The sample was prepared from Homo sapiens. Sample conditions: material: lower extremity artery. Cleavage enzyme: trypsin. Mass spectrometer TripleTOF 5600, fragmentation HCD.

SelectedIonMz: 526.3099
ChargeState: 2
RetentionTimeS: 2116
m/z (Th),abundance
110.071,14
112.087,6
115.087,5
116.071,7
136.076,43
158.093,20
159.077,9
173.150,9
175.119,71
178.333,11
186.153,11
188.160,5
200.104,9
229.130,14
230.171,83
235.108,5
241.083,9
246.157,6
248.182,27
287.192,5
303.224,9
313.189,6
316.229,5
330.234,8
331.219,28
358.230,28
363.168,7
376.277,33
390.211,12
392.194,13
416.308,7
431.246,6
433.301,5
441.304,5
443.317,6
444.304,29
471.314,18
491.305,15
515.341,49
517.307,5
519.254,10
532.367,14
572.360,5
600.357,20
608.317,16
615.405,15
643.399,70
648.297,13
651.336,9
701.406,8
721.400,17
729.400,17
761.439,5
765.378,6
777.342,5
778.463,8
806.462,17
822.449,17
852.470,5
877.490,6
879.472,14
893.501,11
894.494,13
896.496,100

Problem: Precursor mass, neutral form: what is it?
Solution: Using (m/z − 1.00728) × 2, the mass is 1050.605 Da.

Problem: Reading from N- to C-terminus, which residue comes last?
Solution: R = arginine.

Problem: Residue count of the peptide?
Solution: 7 residues in total.

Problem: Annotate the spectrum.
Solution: 175.119 is y1+ +R, 246.157 is y2+ +A, 608.317 is y5+ +AQY, 721.400 is y6+ +I, 331.219 is b1+ +[+229.1629]-T, 444.304 is b2+ +I, 515.341 is b3+ +A, 643.399 is b4+ +Q, 806.462 is b5+ +Y, 158.093 is y1-NH3+, 229.130 is y2-NH3+, 392.194 is y3-NH3+, 303.224 is a1+, 416.308 is a2+, 615.405 is a4+, 778.463 is a5+, 517.307 is p-H2O++, 313.189 is int. IAQ, 363.168 is int. AQY, 112.087 is immonium R-NH3, 136.076 is immonium Y, 230.171 is cleaved tag

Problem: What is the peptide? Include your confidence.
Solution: [+229.1629]-TIAQYAR - very high

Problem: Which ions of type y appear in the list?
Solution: y1, y2, y5 and y6.